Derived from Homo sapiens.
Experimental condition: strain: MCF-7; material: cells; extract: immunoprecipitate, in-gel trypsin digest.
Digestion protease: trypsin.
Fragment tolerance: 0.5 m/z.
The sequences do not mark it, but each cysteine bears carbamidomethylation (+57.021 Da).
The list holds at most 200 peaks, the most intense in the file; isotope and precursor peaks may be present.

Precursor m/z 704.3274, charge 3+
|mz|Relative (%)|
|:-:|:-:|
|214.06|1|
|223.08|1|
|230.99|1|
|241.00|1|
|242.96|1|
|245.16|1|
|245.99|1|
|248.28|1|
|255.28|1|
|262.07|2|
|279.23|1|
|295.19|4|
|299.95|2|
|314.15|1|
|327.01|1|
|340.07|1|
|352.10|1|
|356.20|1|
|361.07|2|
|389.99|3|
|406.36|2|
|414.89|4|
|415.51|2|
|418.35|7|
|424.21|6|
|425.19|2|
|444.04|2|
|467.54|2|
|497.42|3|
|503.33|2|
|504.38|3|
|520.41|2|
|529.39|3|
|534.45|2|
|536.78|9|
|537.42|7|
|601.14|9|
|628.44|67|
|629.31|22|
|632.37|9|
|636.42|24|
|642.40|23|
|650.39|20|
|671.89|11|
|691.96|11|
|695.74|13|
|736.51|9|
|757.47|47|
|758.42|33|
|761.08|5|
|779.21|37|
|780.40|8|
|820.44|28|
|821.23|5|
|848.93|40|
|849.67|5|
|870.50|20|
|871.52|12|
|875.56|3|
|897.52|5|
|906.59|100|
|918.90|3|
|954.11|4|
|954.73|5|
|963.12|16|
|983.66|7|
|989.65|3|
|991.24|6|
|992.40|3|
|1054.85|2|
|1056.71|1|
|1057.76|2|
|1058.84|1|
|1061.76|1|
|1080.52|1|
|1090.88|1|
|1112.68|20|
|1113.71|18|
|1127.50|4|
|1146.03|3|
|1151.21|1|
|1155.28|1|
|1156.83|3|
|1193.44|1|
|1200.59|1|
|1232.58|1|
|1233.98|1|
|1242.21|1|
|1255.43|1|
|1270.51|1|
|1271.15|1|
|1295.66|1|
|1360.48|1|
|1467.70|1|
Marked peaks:
529.39 → y9++
601.14 → y10++
636.42 → y11++
736.51 → y13++
820.44 → y15++
848.93 → y16++
906.59 → y17++
963.12 → y18++
642.40 → y18+++
691.96 → y12-H2O++
897.52 → y17-H2O++
954.11 → y18-H2O++
989.65 → y19-H2O++
Best match: DALDGPAAEAE(+14.02)PEHSFDGLR (doubtful); alternatively DALDGPAAE(+14.02)AEPEHSFDGLR (doubtful)
Measured neutral mass: 2109.960 Da